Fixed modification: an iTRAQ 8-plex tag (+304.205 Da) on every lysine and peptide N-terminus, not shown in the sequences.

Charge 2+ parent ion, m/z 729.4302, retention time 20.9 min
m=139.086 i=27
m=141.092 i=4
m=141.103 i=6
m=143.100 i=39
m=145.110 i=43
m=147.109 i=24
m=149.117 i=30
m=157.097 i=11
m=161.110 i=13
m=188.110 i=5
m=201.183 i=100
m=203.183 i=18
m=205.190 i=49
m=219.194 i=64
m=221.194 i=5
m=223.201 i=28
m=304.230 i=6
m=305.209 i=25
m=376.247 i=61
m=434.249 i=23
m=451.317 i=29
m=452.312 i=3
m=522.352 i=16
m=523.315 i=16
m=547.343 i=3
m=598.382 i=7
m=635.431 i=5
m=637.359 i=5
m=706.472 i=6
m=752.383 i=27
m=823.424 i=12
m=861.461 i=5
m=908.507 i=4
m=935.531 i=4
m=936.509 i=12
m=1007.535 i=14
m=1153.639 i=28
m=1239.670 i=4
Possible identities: {"AFNDALAK": "99%"}
Modifications: only the fixed ones
Calculated monoisotopic mass: 1456.8499 Da
Error: -2.8 ppm
Share of listed intensity explained: 30%
Order not shown by the fragments: none
Peak assignments: 305.209 is whole tag, 376.247 is b1, 451.317 is y1, 522.352 is y2, 523.315 is b2, 635.431 is y3, 637.359 is b3, 706.472 is y4, 752.383 is b4, 823.424 is b5, 908.507 is a6, 935.531 is y6, 936.509 is b6, 1007.535 is b7

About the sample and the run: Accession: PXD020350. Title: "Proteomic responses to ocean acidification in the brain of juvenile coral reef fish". This sample is of Acanthochromis polyacanthus origin. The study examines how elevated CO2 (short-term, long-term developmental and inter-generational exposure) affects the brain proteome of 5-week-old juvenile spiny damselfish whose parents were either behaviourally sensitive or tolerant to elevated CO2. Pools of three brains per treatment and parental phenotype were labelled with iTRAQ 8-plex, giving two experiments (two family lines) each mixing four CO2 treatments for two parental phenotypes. Sample details: material: whole brain; time: juvenile, 5 weeks old; extract: protein, tryptic peptides, SCX fractionated; mixed channels: control and elevated CO2 (short-term, long-term, inter-generational) for sensitive and tolerant parental phenotypes. Protein digestion was performed with trypsin. Measured on Q Exactive HF.